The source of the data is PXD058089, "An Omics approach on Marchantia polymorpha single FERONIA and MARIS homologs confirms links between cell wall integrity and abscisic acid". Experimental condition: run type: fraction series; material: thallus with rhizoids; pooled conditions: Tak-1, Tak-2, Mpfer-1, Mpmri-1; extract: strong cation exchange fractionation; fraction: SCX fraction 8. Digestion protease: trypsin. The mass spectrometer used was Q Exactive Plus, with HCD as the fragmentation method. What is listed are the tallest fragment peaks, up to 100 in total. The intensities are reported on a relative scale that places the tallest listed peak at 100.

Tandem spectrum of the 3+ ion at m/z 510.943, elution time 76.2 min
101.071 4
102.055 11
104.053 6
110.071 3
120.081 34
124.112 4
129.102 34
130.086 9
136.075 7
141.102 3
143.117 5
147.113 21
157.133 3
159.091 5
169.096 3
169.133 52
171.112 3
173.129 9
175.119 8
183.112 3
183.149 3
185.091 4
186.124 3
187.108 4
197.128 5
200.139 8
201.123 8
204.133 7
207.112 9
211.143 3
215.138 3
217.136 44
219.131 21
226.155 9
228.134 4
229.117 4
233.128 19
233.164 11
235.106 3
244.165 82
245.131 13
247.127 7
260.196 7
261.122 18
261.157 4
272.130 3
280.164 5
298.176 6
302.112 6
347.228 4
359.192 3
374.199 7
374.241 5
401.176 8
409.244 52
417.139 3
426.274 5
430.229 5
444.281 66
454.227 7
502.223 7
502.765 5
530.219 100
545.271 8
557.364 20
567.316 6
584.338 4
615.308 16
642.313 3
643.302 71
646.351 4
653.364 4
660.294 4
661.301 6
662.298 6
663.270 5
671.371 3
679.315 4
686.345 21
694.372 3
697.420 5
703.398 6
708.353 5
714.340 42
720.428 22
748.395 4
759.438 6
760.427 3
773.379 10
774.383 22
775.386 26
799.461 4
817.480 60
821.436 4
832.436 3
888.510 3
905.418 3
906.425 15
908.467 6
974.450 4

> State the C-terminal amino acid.
Lysine [K].

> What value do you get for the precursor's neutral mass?
Multiplying (m/z − 1.00728) by 3 gives a neutral mass of 1529.807 Da.

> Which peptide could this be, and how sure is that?
RDEEIAPYLPSLK
Reliability: 0.99

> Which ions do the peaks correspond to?
imm. E	102.055
y1-18	129.102
y1-17	130.086
imm. Y	136.075
internal AP-28	141.102
y1	147.113
internal AP	169.096
internal SL-28	173.129
internal SL-18	183.112
internal LP-28	183.149
internal PS	185.091
internal SL	201.123
internal LP	211.143
internal PY-28	233.128
y2	260.196
internal PY	261.122
internal LPS-18	280.164
internal LPS	298.176
y3	347.228
b3	401.176
y7^2+	409.244
y4-18	426.274
y4	444.281
a4	502.223
b4	530.219
y5	557.364
a5	615.308
b5	643.302
internal PYLPSL	671.371
a6	686.345
y6-17	703.398
b6	714.340
y6	720.428
y7	817.480
y8	888.510
b8	974.450
Probably mixed in: KLVENIEDTIGIGK/3 at m/z 510.29, with y2 204.133, y4 374.241, b5 584.338, b6 697.420, y8 832.436